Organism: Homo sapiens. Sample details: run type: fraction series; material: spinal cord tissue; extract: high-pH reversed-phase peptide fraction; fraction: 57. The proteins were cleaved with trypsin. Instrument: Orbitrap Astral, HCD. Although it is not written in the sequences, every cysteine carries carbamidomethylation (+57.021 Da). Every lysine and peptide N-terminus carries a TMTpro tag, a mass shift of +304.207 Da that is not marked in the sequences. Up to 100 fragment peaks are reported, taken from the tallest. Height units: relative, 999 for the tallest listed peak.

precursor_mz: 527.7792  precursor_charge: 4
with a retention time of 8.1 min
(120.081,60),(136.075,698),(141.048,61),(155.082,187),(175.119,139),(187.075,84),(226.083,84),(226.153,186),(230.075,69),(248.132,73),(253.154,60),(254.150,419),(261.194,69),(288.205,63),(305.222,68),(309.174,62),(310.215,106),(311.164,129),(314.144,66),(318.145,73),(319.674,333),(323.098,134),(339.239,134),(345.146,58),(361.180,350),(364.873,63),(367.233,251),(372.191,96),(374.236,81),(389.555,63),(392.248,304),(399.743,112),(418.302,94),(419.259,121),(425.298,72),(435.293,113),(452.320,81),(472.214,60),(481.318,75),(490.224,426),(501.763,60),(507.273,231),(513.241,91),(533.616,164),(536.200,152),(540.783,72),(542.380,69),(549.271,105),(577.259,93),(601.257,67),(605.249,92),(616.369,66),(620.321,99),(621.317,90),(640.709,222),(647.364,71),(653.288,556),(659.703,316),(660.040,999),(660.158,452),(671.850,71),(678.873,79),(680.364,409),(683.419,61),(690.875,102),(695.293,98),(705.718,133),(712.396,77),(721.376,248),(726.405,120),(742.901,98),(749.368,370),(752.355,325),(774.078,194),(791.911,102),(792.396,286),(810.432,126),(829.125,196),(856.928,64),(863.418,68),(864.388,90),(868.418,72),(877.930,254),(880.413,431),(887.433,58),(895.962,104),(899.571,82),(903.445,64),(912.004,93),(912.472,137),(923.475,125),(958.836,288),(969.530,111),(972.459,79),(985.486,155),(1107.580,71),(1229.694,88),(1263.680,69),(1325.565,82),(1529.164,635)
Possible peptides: {"SDNQPGVLIQVYEGER": "high"}
Modifications: only the fixed ones; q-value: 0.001; Neutral mass: 2107.088 Da; Termini: one end was not made by the enzyme; Order not fixed by the main ion series: P5-G6, V7-I9, G14-E15
Ions assigned: 175.119 y1+ | 361.180 y3+ | 490.224 y4+ | 653.288 y5+ | 752.355 y6+ | 880.413 y7+ | 680.364 y12++ | 392.248 b1+ | 507.273 b2+ | 621.317 b3+ | 749.368 b4+ | 903.445 b6+ | 472.214 y4-H2O+ | 318.145 y5-H2O++ | 671.850 y12-NH3++ | 985.486 b7-NH3+ | 721.376 a4+ | 254.150 internal PGV | 367.233 internal PGVL | 136.075 Y immonium